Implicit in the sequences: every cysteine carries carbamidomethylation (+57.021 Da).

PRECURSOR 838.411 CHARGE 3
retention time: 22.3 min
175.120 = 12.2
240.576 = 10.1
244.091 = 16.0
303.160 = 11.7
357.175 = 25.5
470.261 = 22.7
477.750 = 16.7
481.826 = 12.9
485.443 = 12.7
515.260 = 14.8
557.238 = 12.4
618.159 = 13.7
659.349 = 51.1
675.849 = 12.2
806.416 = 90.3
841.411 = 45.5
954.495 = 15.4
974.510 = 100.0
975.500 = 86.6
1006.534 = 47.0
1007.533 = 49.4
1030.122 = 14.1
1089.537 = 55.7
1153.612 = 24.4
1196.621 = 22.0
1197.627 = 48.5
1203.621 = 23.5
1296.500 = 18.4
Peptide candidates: none found

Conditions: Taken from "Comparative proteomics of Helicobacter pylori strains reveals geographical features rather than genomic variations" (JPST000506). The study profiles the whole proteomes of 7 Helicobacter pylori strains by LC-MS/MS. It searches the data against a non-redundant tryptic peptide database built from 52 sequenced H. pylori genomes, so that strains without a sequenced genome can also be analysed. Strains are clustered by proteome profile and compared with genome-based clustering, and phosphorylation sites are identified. Sample details: organism: Helicobacter pylori. Cleavage enzyme: trypsin.